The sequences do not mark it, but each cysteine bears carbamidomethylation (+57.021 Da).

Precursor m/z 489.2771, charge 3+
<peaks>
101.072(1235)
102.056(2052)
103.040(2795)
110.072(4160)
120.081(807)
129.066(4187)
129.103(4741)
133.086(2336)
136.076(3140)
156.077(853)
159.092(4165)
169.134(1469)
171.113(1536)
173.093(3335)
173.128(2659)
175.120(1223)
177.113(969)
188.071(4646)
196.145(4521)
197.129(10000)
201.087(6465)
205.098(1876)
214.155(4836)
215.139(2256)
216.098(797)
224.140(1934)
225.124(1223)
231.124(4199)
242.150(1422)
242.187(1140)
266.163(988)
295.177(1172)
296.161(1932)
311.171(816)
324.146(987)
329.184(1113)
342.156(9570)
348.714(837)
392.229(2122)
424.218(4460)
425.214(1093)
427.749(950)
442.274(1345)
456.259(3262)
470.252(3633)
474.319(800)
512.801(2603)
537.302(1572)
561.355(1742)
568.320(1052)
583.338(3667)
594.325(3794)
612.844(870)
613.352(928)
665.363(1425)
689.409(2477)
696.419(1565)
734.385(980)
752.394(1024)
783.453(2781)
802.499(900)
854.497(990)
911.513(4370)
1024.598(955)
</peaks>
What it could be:
  QIAEIGASLIKHW [99%]
Molecular formula: C68H108N18O18 | Error: +0.4 ppm | Share of listed intensity explained: 63% | Bonds covered: 10 of 12 | Precursor neutral mass: 1464.809 Da | Residues whose order the peaks leave open: Q1-I2, A3-E4
Marked peaks: 342.156 [y2+], 201.087 [internal AE], 214.155 [a2+], 424.218 [b4-H2O+], 911.513 [y8+], 129.066 [internal GA], 159.092 [W immonium], 110.072 [H immonium], 594.325 [b6-H2O+], 583.338 [y4+], 470.252 [y3+], 173.093 [internal AE-CO], 456.259 [y8++], 783.453 [y6+], 512.801 [y9++], 392.229 [y6++], 102.056 [E immonium], 224.140 [b2-H2O+], 296.161 [b3-NH3+], 205.098 [y1+], 537.302 [b5-H2O+], 696.419 [y5+], 171.113 [internal IG], 665.363 [b7-H2O+], 242.150 [b2+], 101.072 [a1+], 225.124 [b2-NH3+], 295.177 [b3-H2O+], 242.187 [internal IK], 329.184 [internal IGAS], 568.320 [y10-H2O++], 752.394 [b8-H2O+], 854.497 [y7+], 266.163 [internal KH], 324.146 [y2-H2O+], 1024.598 [y9+], 427.749 [y7++], 612.844 [y11++], 348.714 [y5++], 216.098 [internal GAS]

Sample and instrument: Proteolytic enzyme: trypsin. Spectra were acquired by HCD fragmentation; the instrument was Q Exactive.